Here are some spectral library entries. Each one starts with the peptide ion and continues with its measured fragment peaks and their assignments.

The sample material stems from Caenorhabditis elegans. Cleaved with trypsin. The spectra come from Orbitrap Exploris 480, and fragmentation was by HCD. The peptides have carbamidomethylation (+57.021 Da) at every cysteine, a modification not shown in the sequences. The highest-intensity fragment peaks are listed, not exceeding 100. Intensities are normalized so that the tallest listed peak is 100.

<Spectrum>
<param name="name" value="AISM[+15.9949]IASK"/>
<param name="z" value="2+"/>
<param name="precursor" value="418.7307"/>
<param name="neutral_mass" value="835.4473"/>
<MZ>120.080 125.536 128.048 129.092 129.102 130.084 131.117 132.079 133.041 136.075 139.084 141.101 143.081 147.112 154.048 157.133 158.092 159.094 169.095 173.126 175.118 177.101 185.127 186.123 201.122 234.143 235.073 238.115 269.123 272.130 273.137 284.157 287.168 294.668 305.180 319.702 320.670 326.668 332.159 336.093 348.156 377.725 383.205 384.165 400.201 401.192 401.676 409.722 442.223 488.220 500.284 506.224 507.303 529.304 532.268 533.258 541.337 559.303 565.290 569.298 570.311 588.332 594.302 623.302 634.317 635.857 637.300 638.389 640.338 652.330 701.417 709.424 722.353 765.408</MZ>
<relInt>4 1 1 1 13 3 1 2 1 2 1 4 1 7 2 100 1 2 4 4 7 3 18 3 2 7 12 2 1 2 3 3 1 3 9 11 2 2 1 2 9 1 2 1 1 7 1 3 2 1 5 2 1 1 1 2 3 1 3 3 2 39 2 2 2 1 2 4 6 66 2 1 2 2</relInt>
<ann>"" "" "" "" "y1-H2O" "y1-NH3" "" "" "" "" "" "" "" "y1" "" "a2" "" "" "" "" "" "" "b2" "" "y4-NH3^2+" "y2" "internal SM[+15.9949]" "" "" "" "" "" "y3-H2O" "y6-CH4SO^2+" "y3" "" "" "y6^2+" "internal M[+15.9949]IA" "" "internal ISM[+15.9949]" "" "y7^2+" "" "" "" "" "prec-H2O^2+" "" "" "" "" "" "" "b5" "" "" "" "y5" "" "" "y6-CH4SO" "" "" "y6-H2O" "" "" "" "" "y6" "y7-CH4SO" "" "" "y7"</ann>
</Spectrum>
Confidence in the match: almost certain

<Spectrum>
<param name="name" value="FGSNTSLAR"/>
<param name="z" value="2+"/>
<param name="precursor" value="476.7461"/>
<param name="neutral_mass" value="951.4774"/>
<MZ>120.080 124.038 129.102 136.075 147.112 175.119 177.101 205.096 216.134 234.144 246.154 260.198 320.882 359.239 361.236 365.697 387.209 394.203 402.235 446.271 547.317 627.310 661.359 747.382 748.389 788.383 805.411</MZ>
<relInt>100 10 11 13 10 12 15 31 6 37 7 6 5 10 10 7 6 7 6 19 16 6 22 12 33 7 51</relInt>
<ann>"immonium F" "" "" "" "" "y1" "a2" "b2" "" "" "y2" "" "" "y3" "" "y7-H2O^2+" "" "y8-H2O^2+" "" "y4" "y5" "" "y6" "" "y7" "y8-NH3" "y8"</ann>
</Spectrum>
Confidence in the match: almost certain

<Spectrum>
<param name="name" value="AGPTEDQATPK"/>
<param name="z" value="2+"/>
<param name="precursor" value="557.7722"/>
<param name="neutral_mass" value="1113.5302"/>
<MZ>127.085 129.065 129.102 130.086 136.075 143.117 147.112 155.080 166.060 171.112 175.119 181.096 199.107 201.086 209.139 213.087 220.106 221.102 223.106 226.119 226.154 237.134 238.117 240.133 244.164 253.092 256.129 258.144 276.155 302.160 309.156 320.171 345.212 347.191 370.689 385.167 416.178 420.201 436.209 438.202 439.713 443.178 444.172 484.737 485.233 492.253 492.752 493.259 493.741 504.242 508.242 513.242 517.298 522.247 524.243 524.754 525.252 526.277 528.219 539.762 540.255 544.306 545.217 548.768 549.759 571.227 598.259 603.276 642.286 659.330 669.312 725.310 732.320 740.372 743.328 768.360 769.378 770.370 777.378 782.329 788.375 795.384 805.359 806.375 839.404 853.377 861.397 866.371 871.412 878.423 879.438 889.419 891.436 897.375 899.406 953.405 968.441 969.483 986.469 1043.491</MZ>
<relInt>9 9 35 21 13 3 39 9 14 18 6 6 14 4 8 3 9 38 5 4 11 38 5 5 61 7 4 13 8 8 5 8 13 6 3 3 4 3 11 3 13 7 4 15 11 6 7 9 100 4 25 21 12 18 4 5 20 3 4 4 6 8 3 13 4 3 7 4 3 26 3 6 4 4 5 8 4 7 3 3 42 26 8 4 12 3 19 4 9 10 5 50 3 3 17 3 12 8 12 7</relInt>
<ann>"internal GP-CO" "b2" "y1-H2O" "y1-NH3" "" "" "y1" "internal GP" "" "internal PT-CO" "" "internal PT-H2O" "internal PT" "" "" "" "" "" "" "b3" "y2-H2O" "" "internal GPT-H2O" "" "y2" "" "internal GPT" "" "" "" "b4-H2O" "" "y3" "" "" "internal GPTE" "internal DQAT" "" "y8-H2O^2+" "b5-H2O" "" "internal PTED" "internal EDQA" "y9-H2O^2+" "y9-NH3^2+" "" "" "" "y9^2+" "" "" "y10-H2O^2+" "" "y10^2+" "" "" "" "" "" "" "" "y5" "" "prec-H2O^2+" "" "b6" "" "" "" "y6" "" "" "" "" "" "" "" "y7-H2O" "" "" "y7" "" "" "" "" "b9-H2O" "" "" "y8-H2O" "" "" "y8" "" "" "" "" "b10" "" "y9" "y10"</ann>
</Spectrum>
Confidence in the match: almost certain